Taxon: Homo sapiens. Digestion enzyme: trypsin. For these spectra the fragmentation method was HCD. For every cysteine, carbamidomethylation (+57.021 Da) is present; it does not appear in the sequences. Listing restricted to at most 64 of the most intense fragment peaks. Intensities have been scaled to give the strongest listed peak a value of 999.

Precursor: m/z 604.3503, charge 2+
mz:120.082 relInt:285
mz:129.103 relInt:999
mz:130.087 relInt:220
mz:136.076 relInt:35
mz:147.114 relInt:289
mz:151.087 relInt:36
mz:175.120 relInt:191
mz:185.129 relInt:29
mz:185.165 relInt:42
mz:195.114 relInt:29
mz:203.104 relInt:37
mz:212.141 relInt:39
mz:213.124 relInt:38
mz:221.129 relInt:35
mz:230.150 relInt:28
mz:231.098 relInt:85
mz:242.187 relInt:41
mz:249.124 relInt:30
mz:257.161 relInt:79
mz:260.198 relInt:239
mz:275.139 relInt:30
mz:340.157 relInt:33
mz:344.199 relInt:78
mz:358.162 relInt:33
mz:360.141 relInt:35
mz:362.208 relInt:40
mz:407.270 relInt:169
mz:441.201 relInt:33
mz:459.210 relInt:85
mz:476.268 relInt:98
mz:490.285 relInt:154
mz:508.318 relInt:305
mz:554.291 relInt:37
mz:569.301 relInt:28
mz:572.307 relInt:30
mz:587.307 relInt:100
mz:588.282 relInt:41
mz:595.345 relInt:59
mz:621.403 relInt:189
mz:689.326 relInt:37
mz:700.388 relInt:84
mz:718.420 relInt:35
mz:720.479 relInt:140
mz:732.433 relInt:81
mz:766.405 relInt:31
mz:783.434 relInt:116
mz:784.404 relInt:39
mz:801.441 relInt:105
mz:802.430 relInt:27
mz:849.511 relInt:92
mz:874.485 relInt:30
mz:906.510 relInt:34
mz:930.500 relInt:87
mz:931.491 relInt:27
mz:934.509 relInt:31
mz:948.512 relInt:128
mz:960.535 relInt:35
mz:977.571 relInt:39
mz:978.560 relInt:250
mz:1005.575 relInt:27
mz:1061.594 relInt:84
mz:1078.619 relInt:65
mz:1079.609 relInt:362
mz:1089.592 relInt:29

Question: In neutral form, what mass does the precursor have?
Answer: The value is 1206.686 Da, the product of (m/z − 1.00728) and 2.

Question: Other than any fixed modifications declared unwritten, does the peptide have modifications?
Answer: Reportable modification: yes; deamidation on Q4.

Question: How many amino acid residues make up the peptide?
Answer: The peptide is 10 residues long.

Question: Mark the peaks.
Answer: 147.11 = y1; 260.20 = y2; 407.27 = y3; 508.32 = y4; 621.40 = y5; 720.48 = y6; 849.51 = y7; 978.56 = y8; 1079.61 = y9; 230.15 = b2; 587.31 = b5; 700.39 = b6; 801.44 = b7; 948.51 = b8; 1061.59 = b9; 129.10 = y1-H2O; 130.09 = y1-NH3; 242.19 = y2-H2O; 960.54 = y8-H2O; 212.14 = b2-H2O; 213.12 = b2-NH3; 569.30 = b5-H2O; 783.43 = b7-H2O; 784.40 = b7-NH3; 930.50 = b8-H2O; 931.49 = b8-NH3; 595.35 = p-H2O^2; 203.10 = internal TE-CO; 221.13 = internal TF-CO; 231.10 = internal TE; 249.12 = internal TF; 344.20 = internal ITF-H2O; 358.16 = internal EQ[Deamidated]V; 360.14 = internal TEQ[Deamidated]; 362.21 = internal ITF; 459.21 = internal TEQ[Deamidated]V; 120.08 = imm F

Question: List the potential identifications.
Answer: KTEQ[Deamidated]VITFLK
Probability correct: 99%

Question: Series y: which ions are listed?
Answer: y1, y2, y3, y4, y5, y6, y7, y8 and y9.

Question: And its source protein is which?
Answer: Serine/threonine-protein phosphatase 6 regulatory subunit 2 (PPP6R2, O75170), residues 135 to 144.

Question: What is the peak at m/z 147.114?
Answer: At m/z 147.114: y1, corresponding to the last residue (K), charge 1+.